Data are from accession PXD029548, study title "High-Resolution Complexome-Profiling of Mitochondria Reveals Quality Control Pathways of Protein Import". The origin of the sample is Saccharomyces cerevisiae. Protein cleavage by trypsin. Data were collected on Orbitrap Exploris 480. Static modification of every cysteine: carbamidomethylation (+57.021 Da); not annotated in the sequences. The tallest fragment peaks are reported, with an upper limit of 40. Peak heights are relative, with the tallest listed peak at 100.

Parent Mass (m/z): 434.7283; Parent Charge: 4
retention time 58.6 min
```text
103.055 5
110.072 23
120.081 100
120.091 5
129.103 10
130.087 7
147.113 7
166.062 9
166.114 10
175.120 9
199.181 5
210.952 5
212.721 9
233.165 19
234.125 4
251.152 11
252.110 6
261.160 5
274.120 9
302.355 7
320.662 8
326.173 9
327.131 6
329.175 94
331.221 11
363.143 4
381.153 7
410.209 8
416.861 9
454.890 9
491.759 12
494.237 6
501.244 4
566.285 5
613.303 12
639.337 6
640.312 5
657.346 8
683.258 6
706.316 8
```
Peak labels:
* 110.072 = H immonium
* 120.081 = F immonium
* 166.114 = y2++
* 175.120 = y1
* 233.165 = a2
* 251.152 = int(IH)
* 252.110 = int(HN)
* 261.160 = b2
* 320.662 = y5-NH3++
* 326.173 = int(PID)
* 327.131 = int(DPN)
* 329.175 = y5++
* 331.221 = y2
* 363.143 = int(HNE-H2O)
* 381.153 = int(HNE)
* 454.890 = y11+++
* 491.759 = y8++
* 494.237 = int(IHNE)
* 613.303 = y10++
* 639.337 = y5-H2O
* 640.312 = y5-NH3
* 657.346 = y5
Interpretation: FLIHNEPIDPNDRR [high]
Modified residues: none
Molecular formula: C76H118N24O23
Calculated mass: 1734.8802 Da
Taxon: Saccharomyces cerevisiae
Residues the ladder does not order: F1-L2, N5-E6, P7-D9, P10-D12